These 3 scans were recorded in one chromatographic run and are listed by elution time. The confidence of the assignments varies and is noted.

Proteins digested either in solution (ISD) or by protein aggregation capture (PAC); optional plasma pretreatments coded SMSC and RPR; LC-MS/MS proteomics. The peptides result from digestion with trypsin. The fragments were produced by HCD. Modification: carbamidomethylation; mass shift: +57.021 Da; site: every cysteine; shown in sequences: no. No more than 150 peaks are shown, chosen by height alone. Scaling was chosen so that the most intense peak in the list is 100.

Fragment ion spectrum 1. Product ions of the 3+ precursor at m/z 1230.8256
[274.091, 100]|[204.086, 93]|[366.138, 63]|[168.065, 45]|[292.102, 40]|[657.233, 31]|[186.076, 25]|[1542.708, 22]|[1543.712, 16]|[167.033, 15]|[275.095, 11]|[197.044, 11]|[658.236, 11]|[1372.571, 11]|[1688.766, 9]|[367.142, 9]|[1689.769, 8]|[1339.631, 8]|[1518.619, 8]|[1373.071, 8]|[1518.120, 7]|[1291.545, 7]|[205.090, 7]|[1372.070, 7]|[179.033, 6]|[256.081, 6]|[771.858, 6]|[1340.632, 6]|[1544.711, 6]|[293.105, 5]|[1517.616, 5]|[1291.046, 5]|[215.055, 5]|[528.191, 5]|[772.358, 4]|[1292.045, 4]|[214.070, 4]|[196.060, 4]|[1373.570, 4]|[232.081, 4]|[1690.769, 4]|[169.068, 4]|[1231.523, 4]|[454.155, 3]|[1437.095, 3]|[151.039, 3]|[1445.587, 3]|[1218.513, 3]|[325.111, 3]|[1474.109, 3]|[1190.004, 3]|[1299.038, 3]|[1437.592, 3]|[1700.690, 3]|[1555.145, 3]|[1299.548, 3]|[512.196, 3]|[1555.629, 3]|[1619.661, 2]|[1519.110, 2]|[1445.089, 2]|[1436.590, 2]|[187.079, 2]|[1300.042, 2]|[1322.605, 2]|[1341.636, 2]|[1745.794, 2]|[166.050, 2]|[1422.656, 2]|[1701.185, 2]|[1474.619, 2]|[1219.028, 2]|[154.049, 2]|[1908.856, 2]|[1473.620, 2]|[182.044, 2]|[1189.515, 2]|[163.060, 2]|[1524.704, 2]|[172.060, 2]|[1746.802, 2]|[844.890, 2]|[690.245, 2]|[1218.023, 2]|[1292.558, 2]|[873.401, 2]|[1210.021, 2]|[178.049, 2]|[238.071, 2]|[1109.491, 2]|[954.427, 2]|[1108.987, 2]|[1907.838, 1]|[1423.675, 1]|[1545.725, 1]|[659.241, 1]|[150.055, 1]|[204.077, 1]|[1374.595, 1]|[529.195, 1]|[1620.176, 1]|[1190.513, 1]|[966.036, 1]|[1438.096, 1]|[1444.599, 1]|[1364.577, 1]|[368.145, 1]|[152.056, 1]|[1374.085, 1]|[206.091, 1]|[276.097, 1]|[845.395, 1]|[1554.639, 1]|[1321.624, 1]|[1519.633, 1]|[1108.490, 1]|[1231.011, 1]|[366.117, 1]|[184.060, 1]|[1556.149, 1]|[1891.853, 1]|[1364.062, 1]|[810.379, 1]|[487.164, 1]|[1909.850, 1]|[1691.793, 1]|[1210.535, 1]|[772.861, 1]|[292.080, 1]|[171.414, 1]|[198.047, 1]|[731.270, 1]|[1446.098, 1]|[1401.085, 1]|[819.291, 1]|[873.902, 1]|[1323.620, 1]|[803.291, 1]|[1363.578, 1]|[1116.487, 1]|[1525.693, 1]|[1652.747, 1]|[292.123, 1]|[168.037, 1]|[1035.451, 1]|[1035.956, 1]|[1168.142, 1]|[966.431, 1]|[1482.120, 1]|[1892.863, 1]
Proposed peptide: not identified

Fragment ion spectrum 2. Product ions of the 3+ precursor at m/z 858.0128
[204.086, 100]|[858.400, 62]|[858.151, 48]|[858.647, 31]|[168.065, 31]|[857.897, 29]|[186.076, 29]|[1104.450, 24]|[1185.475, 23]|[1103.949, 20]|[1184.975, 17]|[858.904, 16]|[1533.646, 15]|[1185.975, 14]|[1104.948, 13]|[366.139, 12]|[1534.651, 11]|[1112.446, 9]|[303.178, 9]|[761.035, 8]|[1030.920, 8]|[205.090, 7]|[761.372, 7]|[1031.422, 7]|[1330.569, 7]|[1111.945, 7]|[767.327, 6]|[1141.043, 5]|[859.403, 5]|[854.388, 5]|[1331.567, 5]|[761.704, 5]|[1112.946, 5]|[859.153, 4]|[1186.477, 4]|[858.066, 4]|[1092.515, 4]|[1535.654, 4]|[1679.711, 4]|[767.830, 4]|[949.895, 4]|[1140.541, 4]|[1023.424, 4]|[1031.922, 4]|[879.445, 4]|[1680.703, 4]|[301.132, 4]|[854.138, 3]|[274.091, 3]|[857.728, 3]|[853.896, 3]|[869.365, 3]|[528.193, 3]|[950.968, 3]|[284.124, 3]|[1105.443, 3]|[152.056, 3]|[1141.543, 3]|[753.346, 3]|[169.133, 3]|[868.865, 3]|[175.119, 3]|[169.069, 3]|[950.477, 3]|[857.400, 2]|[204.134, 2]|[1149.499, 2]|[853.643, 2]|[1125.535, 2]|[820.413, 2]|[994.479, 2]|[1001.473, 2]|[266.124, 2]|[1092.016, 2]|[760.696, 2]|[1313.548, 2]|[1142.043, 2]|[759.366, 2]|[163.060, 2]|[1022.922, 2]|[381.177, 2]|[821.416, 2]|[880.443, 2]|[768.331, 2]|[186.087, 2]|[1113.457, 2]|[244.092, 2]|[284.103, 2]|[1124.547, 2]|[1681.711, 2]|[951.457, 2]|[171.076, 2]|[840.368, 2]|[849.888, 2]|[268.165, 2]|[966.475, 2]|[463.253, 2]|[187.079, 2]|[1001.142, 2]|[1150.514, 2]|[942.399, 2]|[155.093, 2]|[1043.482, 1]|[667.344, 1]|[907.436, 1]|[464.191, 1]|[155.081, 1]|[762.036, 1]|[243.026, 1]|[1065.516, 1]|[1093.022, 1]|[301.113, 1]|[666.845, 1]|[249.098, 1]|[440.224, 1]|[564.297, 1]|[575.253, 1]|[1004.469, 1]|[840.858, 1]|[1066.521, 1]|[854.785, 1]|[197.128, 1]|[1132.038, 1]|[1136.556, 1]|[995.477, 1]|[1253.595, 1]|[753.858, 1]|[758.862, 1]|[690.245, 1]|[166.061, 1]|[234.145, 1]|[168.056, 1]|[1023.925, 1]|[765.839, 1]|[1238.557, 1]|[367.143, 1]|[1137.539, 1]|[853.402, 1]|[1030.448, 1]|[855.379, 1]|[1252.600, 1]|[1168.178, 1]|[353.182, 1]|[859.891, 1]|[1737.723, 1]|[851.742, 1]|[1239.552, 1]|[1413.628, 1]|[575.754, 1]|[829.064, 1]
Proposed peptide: YHYN[Glycan:HexNAc3Hex3Fuc1]GTFEDGK
Certainty: 0.90
PTMs: an N-glycan of composition HexNAc3Hex3Fuc1 on N4 | Molecular formula: C108H158N18O54 | Matched intensity: 38%
Fragment assignments:
ox HexNAc-2H2O	168.065
ox HexNAc-2H2O isotope	169.069
ox HexNAc-H2O	186.076
ox HexNAc-H2O isotope	187.079
ox HexNAc	204.086
y2	204.134
ox HexNAc isotope	205.090
b2	301.132
ox HexHexNAc	366.139
ox HexHexNAc isotope	367.143
b3	464.191
ox Hex2HexNAc	528.193
y10-H2O++	575.253
y10-H2O++ isotope	575.754
y7	753.346
Y1++	767.327
Y1++ isotope	767.830
Y1++ 2nd isotope	768.331
Y1+Fuc++	840.368
Y2++	868.865
Y2++ isotope	869.365
Y3++	949.895
y9	1030.448
Y4++	1030.920
Y4++ isotope	1031.422
Y4++ 2nd isotope	1031.922
Y5++	1111.945
Y5++ isotope	1112.446
Y5++ 2nd isotope	1112.946
Y5++ 3rd isotope	1113.457
y10-H2O	1149.499
Y0	1330.569
Y0 isotope	1331.567
Y1	1533.646
Y1 isotope	1534.651
Y1 2nd isotope	1535.654
Y1+Fuc	1679.711
Y1+Fuc isotope	1680.703
Y1+Fuc 2nd isotope	1681.711

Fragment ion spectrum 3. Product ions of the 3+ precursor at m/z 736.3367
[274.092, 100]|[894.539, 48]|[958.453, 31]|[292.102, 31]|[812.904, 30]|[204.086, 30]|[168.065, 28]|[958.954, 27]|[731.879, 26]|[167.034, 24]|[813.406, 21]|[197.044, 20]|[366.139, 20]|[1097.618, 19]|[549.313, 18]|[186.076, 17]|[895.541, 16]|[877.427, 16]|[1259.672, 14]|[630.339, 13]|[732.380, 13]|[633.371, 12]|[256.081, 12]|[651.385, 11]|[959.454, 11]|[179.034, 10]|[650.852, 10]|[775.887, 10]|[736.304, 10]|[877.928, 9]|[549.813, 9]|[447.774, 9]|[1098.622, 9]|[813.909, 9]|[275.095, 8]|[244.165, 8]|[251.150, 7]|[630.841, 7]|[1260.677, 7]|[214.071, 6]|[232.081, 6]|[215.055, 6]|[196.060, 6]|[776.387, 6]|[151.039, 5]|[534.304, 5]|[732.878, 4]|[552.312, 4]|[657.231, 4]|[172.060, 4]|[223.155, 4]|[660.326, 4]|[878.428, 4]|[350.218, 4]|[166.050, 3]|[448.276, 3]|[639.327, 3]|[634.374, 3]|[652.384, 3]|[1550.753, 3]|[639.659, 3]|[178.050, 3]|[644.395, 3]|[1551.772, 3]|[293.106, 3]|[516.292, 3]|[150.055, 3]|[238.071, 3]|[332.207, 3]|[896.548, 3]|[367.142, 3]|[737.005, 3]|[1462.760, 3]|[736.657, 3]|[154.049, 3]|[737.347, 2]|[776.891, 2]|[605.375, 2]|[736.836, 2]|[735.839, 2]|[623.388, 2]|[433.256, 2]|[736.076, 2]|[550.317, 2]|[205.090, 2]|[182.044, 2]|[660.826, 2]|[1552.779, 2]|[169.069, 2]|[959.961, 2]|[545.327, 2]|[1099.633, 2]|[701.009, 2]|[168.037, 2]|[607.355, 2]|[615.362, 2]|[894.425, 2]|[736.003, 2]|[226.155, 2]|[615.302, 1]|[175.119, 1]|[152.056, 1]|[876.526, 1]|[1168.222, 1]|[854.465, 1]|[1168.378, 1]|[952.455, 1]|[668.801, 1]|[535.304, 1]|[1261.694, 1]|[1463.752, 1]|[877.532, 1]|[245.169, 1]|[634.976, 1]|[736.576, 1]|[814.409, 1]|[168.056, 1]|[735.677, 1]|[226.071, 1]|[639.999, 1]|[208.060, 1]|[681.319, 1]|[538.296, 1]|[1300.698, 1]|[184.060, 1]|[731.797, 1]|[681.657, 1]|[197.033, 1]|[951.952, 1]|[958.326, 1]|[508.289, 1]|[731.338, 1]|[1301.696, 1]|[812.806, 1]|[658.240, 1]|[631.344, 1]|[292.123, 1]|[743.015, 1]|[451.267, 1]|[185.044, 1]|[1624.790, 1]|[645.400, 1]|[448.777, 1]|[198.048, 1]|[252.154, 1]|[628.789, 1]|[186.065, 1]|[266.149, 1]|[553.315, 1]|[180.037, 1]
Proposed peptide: HLVTTVPK plus O-linked sugar of composition HexNAc2Hex2NeuAc2 (+1312.455 Da), site not determined
Certainty: 0.90
Fragment assignments:
ox HexNAc-2H2O	168.065
ox HexNAc-2H2O isotope	169.069
ox HexNAc-H2O	186.076
ox HexNAc	204.086
ox HexNAc isotope	205.090
a2	223.155
y2-H2O	226.155
y2	244.165
y2 isotope	245.169
b2	251.150
b2 isotope	252.154
ox NeuAc-H2O	274.092
ox NeuAc-H2O isotope	275.095
ox NeuAc	292.102
ox NeuAc isotope	293.106
b3-H2O	332.207
b3	350.218
ox HexHexNAc	366.139
ox HexHexNAc isotope	367.142
b4-H2O	433.256
Y0++	447.774
Y0++ isotope	448.276
Y0++ 2nd isotope	448.777
b5-H2O	534.304
b5-H2O isotope	535.304
y5	545.327
Y1++	549.313
Y1++ isotope	549.813
Y1++ 2nd isotope	550.317
b5	552.312
b5 isotope	553.315
a6	623.388
b6-H2O	633.371
b6-H2O isotope	634.374
y6	644.395
y6 isotope	645.400
b6	651.385
b6 isotope	652.384
ox HexHexNAcNeuAc	657.231
Y0	894.539
Y0 isotope	895.541
Y0 2nd isotope	896.548
Y1	1097.618
Y1 isotope	1098.622
Y1 2nd isotope	1099.633